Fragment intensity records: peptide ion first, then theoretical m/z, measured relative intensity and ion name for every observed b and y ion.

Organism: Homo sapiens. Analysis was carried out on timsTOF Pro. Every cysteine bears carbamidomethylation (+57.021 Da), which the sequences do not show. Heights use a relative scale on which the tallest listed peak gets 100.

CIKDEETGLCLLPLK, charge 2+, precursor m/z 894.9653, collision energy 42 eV
260.197 <26.5> <y2+>
274.122 <54.2> <b2+>
357.250 <100.0> <y3+>
402.217 <42.2> <b3+>
470.334 <78.9> <y4+>
517.244 <38.5> <b4+>
583.418 <21.7> <y5+>
646.286 <66.3> <b5+>
743.448 <48.2> <y6+>
775.329 <33.1> <b6+>
856.532 <13.3> <y7+>
876.377 <21.1> <b7+>
913.554 <16.9> <y8+>
933.398 <12.6> <b8+>
1014.602 <38.0> <y9+>
1046.482 <14.5> <b9+>
1143.644 <16.3> <y10+>
1272.687 <6.0> <y11+>
1387.714 <21.1> <y12+>
1432.681 <22.9> <b12+>
1515.809 <31.9> <y13+>

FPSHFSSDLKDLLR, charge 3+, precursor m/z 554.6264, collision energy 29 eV
245.128 <33.5> <b2+>
288.203 <34.2> <y2+>
322.708 <38.7> <y5++>
379.250 <100.0> <y6++>
395.680 <39.4> <b7++>
401.287 <92.2> <y3+>
453.193 <56.8> <b8++>
469.219 <17.4> <b4+>
480.280 <30.3> <y8++>
516.314 <83.9> <y4+>
523.796 <29.7> <y9++>
573.783 <7.1> <b10++>
597.330 <37.4> <y10++>
616.288 <16.8> <b5+>
631.296 <16.8> <b11++>
644.409 <35.5> <y5+>
665.859 <23.2> <y11++>
709.375 <40.0> <y12++>
757.493 <31.0> <y6+>
757.902 <76.1> <y13++>
790.352 <6.5> <b7+>
905.379 <13.5> <b8+>
959.552 <32.9> <y8+>
1018.463 <13.5> <b9+>
1046.584 <39.4> <y9+>
1193.652 <30.3> <y10+>
1330.711 <19.4> <y11+>

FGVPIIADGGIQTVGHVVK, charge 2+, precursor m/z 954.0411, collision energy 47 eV
246.181 <26.9> <y2+>
304.166 <22.2> <b3+>
345.250 <77.8> <y3+>
401.218 <68.5> <b4+>
482.309 <21.3> <y4+>
514.302 <84.3> <b5+>
539.330 <100.0> <y5+>
627.386 <71.3> <b6+>
638.398 <66.7> <y6+>
698.424 <44.4> <b7+>
739.446 <25.0> <y7+>
813.451 <9.3> <b8+>
867.505 <34.3> <y8+>
870.472 <39.8> <b9+>
980.589 <23.1> <y9+>
1037.610 <54.6> <y10+>
1040.578 <9.3> <b11+>
1094.632 <77.8> <y11+>
1209.659 <11.1> <y12+>
1280.696 <56.5> <y13+>
1393.780 <13.9> <y14+>

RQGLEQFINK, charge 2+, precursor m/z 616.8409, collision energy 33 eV
261.156 <86.5> <y2+>
342.188 <33.6> <b3+>
374.240 <66.4> <y3+>
455.272 <44.2> <b4+>
521.308 <27.9> <y4+>
584.315 <90.4> <b5+>
649.367 <32.7> <y5+>
712.374 <100.0> <b6+>
859.442 <73.1> <b7+>
891.493 <20.2> <y7+>
972.526 <39.4> <b8+>
1086.569 <27.9> <b9+>